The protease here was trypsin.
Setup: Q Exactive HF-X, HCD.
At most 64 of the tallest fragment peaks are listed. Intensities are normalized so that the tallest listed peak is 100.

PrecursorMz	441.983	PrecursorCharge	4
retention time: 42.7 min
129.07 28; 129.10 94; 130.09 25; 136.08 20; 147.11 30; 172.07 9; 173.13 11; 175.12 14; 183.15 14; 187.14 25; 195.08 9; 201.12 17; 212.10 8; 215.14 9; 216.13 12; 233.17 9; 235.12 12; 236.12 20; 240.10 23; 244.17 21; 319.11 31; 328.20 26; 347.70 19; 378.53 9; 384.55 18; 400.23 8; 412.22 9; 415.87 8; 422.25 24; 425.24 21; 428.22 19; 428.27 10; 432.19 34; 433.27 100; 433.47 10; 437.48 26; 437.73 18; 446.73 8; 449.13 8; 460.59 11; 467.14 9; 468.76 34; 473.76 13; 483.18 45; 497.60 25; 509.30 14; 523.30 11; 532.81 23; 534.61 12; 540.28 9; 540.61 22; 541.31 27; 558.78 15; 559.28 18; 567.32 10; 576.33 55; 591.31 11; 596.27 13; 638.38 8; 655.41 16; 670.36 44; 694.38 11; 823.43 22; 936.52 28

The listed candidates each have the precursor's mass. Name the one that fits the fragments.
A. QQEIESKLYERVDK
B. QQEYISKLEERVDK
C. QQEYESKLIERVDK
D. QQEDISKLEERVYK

Answer D: QQEDISKLEERVYK.

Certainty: confident, 99%
Peak assignments: {"y1": 147.11, "y5": 694.38, "y5++": 347.70, "y6": 823.43, "y6++": 412.22, "y7": 936.52, "y7++": 468.76, "y8++": 532.81, "y9++": 576.33, "y9+++": 384.55, "y10+++": 422.25, "y11+++": 460.59, "b13+++": 540.28, "y1-H2O": 129.10, "y1-NH3": 130.09, "y9-H2O++": 567.32, "b2-NH3": 240.10, "b4-H2O": 483.18, "b5-H2O": 596.27, "precursor-H2O++++": 437.48, "precursor-NH3++++": 437.73, "Imm-Y": 136.08}